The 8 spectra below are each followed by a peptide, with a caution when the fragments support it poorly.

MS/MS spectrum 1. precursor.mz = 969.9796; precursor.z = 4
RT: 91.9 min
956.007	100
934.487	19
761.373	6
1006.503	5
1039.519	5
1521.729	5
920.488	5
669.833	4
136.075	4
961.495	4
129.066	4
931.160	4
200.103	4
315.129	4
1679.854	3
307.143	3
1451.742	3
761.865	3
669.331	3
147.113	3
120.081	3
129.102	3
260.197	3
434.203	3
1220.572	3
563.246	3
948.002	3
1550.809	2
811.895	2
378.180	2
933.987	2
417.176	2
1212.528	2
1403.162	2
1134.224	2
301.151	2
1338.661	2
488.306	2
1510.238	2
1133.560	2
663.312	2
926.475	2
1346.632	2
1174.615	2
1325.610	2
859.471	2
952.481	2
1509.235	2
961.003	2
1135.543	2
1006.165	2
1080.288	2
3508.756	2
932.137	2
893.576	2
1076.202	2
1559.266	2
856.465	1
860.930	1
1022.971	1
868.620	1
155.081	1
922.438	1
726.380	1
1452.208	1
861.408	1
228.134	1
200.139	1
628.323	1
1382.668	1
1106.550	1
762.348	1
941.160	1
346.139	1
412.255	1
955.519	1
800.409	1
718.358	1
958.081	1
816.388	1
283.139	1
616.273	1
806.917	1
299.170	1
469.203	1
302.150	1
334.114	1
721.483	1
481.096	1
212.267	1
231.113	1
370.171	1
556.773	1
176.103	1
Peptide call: GAADFTAQVIVLNHPGQISN(+0.98)GYTPVLDC(+57.02)HTAHIAC(+57.02)K (confidence 0.90)
Theoretical neutral mass: 3875.8723 Da; Backbone bonds with an ion: 18 of 35
Peak identities:
ion	m/z
y1	147.113
y2	307.143
y3	378.180
y5	628.323
y7	800.409
y10	1212.528
y11	1325.610
y11^2	663.312
y13	1521.729
y13^2	761.373
y14^2	811.895
y18^2	1022.971
y22^2	1220.572
y26^2	1452.208
y27^3	1006.165
b2	129.066
b3	200.103
b4	315.129
b6	563.246
b8	762.348
b9	861.408
y1-18	129.102
b7-18	616.273
immonium F	120.081
immonium Y	136.075
y27^3 iso1	1006.503

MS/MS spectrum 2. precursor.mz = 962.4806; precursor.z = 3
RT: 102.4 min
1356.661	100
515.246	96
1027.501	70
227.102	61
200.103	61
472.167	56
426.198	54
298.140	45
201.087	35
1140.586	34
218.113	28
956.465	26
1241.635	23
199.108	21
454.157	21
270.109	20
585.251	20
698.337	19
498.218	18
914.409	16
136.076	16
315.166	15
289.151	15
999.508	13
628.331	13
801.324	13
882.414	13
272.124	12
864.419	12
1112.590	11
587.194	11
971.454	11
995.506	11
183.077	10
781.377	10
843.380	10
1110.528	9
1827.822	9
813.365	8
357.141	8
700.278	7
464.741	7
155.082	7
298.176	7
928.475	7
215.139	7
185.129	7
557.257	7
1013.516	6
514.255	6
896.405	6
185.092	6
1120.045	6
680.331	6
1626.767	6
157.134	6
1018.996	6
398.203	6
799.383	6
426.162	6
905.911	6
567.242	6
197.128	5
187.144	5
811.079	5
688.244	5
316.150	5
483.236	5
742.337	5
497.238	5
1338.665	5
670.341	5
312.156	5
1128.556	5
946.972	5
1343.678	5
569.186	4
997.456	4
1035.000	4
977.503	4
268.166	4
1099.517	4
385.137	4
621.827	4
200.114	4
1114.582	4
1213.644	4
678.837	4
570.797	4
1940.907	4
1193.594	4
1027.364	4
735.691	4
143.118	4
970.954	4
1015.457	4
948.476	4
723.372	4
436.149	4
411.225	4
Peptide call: YYRVC(+57.02)TLAITDPGDSDIITTLPEAQA picked at isotope +2 (confidence 0.99)
Theoretical neutral mass: 2882.4008 Da; Backbone bonds with an ion: 14 of 25; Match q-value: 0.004; Protein: Large ribosomal subunit protein eL30 (LOC113492671, A0A7E5VCP5); Protein positions: 88-113
Peak identities:
ion	m/z
y2	218.113
y3	289.151
y5	515.246
y6	628.331
b3	483.236
b5	742.337
b6	843.380
b7	956.465
b8	1027.501
b8^2	514.255
b9	1140.586
b9^2	570.797
b10	1241.635
b11	1356.661
b11^2	678.837
b16	1827.822
b16^2	914.409
b17	1940.907
b17^2	970.954
b20^2	1128.556
y2-18	200.103
y2-17	201.087
y3-17	272.124
y5-18	497.238
y5-17	498.218
a7	928.475
a8	999.508
a9	1112.590
a10	1213.644
PG internal	155.082
LA-28 internal	157.134
LA internal	185.129
TL-28 internal	187.144
TL-18 internal	197.128
PE-28 internal	199.108
TL internal	215.139
PE internal	227.102
DPG internal	270.109
PEA internal	298.140
SDI internal	316.150
PGDS internal	357.141
DPGD internal	385.137
LPEA internal	411.225
PEAQ internal	426.198
PGDSD internal	472.167
PGDSDI internal	585.251
immonium Y	136.076
b17^2 iso1	971.454

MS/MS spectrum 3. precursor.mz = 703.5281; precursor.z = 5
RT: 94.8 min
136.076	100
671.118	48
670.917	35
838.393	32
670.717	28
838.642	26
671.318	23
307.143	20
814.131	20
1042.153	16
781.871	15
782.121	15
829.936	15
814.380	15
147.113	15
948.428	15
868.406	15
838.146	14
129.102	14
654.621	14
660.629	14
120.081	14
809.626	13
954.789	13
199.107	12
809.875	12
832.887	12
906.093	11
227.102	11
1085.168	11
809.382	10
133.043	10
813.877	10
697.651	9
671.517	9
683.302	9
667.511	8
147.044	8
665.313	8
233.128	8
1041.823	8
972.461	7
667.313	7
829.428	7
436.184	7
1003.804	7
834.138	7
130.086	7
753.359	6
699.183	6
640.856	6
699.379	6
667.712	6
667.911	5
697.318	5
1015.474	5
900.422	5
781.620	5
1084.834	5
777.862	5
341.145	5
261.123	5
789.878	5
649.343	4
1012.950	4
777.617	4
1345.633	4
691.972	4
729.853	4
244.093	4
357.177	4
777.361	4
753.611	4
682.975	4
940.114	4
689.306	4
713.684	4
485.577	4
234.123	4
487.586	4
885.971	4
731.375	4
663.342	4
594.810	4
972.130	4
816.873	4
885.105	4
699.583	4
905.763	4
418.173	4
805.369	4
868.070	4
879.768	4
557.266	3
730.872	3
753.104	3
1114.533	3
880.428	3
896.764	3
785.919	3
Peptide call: YPENFFLLRGNHEC(+57.02)ASINRIYGFYDEC(+57.02)K picked at isotope +1 (confidence 0.65) / YPEN(+0.98)FFLLRGNHEC(+57.02)ASINRIYGFYDEC(+57.02)K (confidence 0.15) / YPENFFLLRGN(+0.98)HEC(+57.02)ASINRIYGFYDEC(+57.02)K (confidence 0.10)
The 1 Da shift has two readings: isotope or deamidation.
Peak identities (top candidate):
ion	m/z
y1	147.113
y2	307.143
y3	436.184
y13^2	832.887
y14^2	868.406
y15^2	948.428
y16^2	1012.950
y21^3	868.070
y22^3	905.763
y23^3	954.789
y24^3	1003.804
y25^3	1041.823
y26^3	1084.834
y27^5	670.717
b2	261.123
b13^2	809.382
y1-18	129.102
y1-17	130.086
y3-18	418.173
a2	233.128
PEN internal	341.145
immonium F	120.081
immonium C(cam)	133.043
immonium Y	136.076
y27^5 iso1	670.917
y27^5 iso2	671.118
y27^5 iso3	671.318
y22^3 iso1	906.093
y25^3 iso1	1042.153
y26^3 iso1	1085.168

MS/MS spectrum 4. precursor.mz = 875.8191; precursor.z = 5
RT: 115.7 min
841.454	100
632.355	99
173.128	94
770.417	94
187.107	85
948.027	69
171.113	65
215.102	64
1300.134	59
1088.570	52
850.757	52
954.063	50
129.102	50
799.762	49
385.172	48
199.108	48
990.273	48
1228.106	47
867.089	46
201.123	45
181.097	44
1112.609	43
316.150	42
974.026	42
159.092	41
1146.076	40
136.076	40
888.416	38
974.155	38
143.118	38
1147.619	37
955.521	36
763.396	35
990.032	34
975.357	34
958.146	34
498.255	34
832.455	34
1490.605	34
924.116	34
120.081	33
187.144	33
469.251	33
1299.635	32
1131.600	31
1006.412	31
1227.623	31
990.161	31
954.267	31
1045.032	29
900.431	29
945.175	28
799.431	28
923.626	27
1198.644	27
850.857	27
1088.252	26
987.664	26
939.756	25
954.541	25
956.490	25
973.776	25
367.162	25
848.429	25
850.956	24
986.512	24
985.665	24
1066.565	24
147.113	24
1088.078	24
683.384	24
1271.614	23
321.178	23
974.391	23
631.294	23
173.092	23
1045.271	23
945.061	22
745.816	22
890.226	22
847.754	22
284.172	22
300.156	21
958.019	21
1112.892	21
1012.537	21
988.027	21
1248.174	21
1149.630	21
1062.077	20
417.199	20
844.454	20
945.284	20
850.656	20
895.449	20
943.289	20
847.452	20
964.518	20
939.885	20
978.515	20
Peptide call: DVTSLDWNC(+57.02)DGNLLATGSYDGYARIWTTDGTLASTLGQHK picked at isotope +2 (confidence 0.98)
Theoretical neutral mass: 4372.0342 Da; Backbone bonds with an ion: 20 of 39; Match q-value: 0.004; Protein: F-box-like/WD repeat-containing protein TBL1XR1 (LOC113492719, A0A7E5VCX7); Protein positions: 218-257
Peak identities:
ion	m/z
y1	147.113
y2	284.172
y4	469.251
y6	683.384
y7	770.417
y8	841.454
y9	954.541
y11	1112.609
y12	1227.623
y18^2	978.515
y20^2	1088.570
y21^2	1146.076
y23^3	847.754
y24^2	1299.635
y25^3	900.431
y26^3	924.116
b2	215.102
b3	316.150
b6	631.294
b13	1490.605
y1-18	129.102
b4-18	385.172
b5-18	498.255
a2	187.107
TSLD internal	417.199
immonium Y	136.076
immonium W	159.092
y24^2 iso1	1300.134

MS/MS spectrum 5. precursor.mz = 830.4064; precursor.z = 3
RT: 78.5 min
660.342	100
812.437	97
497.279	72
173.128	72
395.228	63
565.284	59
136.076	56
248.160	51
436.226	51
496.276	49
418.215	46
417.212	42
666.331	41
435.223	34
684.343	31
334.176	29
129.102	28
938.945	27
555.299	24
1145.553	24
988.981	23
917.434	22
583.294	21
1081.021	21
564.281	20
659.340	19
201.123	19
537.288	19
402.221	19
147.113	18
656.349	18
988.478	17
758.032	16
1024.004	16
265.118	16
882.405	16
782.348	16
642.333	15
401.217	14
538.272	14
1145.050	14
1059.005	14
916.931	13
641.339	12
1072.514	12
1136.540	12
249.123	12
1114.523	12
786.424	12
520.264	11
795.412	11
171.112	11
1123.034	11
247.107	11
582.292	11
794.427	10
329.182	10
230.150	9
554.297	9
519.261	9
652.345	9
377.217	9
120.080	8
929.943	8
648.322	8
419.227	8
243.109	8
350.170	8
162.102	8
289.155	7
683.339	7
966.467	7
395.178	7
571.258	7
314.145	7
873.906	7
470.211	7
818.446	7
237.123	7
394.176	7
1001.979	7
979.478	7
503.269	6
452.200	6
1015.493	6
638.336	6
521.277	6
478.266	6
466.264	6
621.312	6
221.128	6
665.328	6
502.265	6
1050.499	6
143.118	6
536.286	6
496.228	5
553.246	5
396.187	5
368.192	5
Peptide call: TVQNAVITVPAYFNDSQRQATK plus a calcium ion in place of two protons (+37.947 Da), site not determined (confidence 0.40)
Peak identities:
ion	m/z
y1	147.113
y2	248.160
y7	818.446
y13^2	782.348
y15^2	882.405
y16^2	938.945
y17^2	988.478
y18^2	1024.004
y19^2	1081.021
y20^2	1145.050
b2	201.123
b3	329.182
y1-18	129.102
y2-18	230.150
y7-17^2	401.217
y16-18^2	929.943
y17-18^2	979.478
y18-17^2	1015.493
y19-17^2	1072.514
y20-17^2	1136.540
a2	173.128
QNA internal	314.145
immonium F	120.080
immonium Y	136.076
y17^2 iso1	988.981
y20^2 iso1	1145.553

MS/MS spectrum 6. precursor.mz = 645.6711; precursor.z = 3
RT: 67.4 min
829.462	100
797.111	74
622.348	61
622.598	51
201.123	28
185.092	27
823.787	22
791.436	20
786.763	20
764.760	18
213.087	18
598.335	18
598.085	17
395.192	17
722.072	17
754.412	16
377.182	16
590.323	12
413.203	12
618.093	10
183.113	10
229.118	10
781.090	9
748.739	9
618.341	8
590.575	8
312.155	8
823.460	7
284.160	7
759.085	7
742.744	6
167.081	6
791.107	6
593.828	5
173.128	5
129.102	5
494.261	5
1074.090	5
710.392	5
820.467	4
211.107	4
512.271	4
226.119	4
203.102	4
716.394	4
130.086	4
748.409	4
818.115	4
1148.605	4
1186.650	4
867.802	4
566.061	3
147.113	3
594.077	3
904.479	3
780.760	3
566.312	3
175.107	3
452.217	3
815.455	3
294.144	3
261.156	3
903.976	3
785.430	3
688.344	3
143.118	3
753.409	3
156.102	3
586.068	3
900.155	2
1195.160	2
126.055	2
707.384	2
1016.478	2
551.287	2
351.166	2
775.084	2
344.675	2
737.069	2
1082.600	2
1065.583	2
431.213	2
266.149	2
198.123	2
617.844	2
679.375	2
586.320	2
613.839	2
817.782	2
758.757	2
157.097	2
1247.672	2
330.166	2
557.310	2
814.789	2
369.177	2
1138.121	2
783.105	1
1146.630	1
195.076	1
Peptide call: (+57.02)-APIRPDLVNDVHVSMSK (confidence 0.35)
Peak identities:
ion	m/z
y1	147.113
y4	452.217
y5	551.287
y6	688.344
y6^2	344.675
y9	1016.478
y16^2	903.976
b2	226.119
b6	707.384
b7	820.467
b10	1148.605
b11	1247.672
y1-18	129.102
y1-17	130.086
a2	198.123
y16^2 iso1	904.479

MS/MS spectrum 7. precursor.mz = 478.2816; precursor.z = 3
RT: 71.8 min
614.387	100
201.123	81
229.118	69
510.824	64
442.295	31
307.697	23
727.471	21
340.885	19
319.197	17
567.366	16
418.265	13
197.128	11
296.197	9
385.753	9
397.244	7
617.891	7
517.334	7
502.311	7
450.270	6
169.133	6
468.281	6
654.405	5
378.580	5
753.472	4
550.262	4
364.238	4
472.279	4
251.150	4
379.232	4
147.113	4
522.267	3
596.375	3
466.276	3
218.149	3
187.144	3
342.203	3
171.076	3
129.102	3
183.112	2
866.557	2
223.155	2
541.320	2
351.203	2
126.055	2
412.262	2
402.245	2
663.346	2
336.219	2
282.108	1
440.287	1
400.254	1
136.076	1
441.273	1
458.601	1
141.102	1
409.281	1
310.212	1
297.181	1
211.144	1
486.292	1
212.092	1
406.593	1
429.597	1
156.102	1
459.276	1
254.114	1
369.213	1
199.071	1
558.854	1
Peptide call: (-18.01)-ESTLHLVLRLRGG (confidence 0.35)
Peak identities:
ion	m/z
y4	402.245
y6^2	336.219
y7^2	385.753
y8^2	442.295
y9^2	510.824
y10^2	567.366
y10^3	378.580
y11^2	617.891
y11^3	412.262
y12^3	441.273
b2	199.071
b5	550.262
b6	663.346
y5-17	541.320
y6-17	654.405
y7-17	753.472
y8-17	866.557
y9-17^2	502.311
y10-17^2	558.854
b3-18	282.108
a2	171.076
a5	522.267
precursor-18^3	472.279

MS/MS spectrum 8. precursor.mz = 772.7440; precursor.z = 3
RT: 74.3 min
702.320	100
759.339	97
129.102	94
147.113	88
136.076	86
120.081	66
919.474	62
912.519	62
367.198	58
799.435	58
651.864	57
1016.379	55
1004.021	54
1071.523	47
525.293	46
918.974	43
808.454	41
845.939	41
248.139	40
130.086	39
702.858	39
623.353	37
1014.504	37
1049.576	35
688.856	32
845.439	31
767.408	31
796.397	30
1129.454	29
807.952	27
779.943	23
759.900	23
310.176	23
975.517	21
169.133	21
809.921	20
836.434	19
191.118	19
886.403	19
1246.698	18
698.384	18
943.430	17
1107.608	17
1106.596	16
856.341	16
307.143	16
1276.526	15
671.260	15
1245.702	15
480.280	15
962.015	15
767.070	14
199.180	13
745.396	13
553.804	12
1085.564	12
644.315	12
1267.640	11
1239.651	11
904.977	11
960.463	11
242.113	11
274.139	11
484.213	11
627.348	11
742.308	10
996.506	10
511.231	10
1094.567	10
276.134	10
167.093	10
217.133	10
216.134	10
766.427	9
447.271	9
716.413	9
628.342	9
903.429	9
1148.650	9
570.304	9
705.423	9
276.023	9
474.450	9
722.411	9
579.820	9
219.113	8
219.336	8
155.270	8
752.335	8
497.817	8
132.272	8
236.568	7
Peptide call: (+57.02)-AFPRDDPSKPVHLTAFIGYK (confidence 0.30) / AFPRDDPSK(+57.02)PVHLTAFIGYK (confidence 0.20) / AFPRD(+57.02)DPSKPVHLTAFIGYK (confidence 0.05)
Localization is not certain.
Peak identities (top candidate):
ion	m/z
y1	147.113
y2	310.176
y3	367.198
y4	480.280
y5	627.348
y6	698.384
y7	799.435
y8	912.519
y9	1049.576
y9^2	525.293
y10	1148.650
y11	1245.702
y11^2	623.353
b2	276.134
b5	644.315
b6	759.339
b8	943.430
b9	1071.523
b11	1267.640
b12^2	702.858
b14^2	809.921
b15^2	845.439
b16^2	918.974
b17^2	975.517
b18^2	1004.021
b19^2	1085.564
y1-18	129.102
y1-17	130.086
y13-17^2	722.411
b6-17	742.308
b15-18^2	836.434
a2	248.139
a11	1239.651
precursor-17^3	767.070
AF-28 internal	191.118
SK internal	216.134
AF internal	219.113
PVHL internal	447.271
PRDD internal	484.213
immonium F	120.081
immonium Y	136.076
precursor-17^3 iso1	767.408
b15^2 iso1	845.939
b16^2 iso1	919.474
y11 iso1	1246.698

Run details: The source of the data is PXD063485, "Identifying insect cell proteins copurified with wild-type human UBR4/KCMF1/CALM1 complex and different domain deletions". Sampled organism(s): Trichoplusia ni. Protease: trypsin. Fragmentation by HCD; spectra measured on Orbitrap Exploris 480.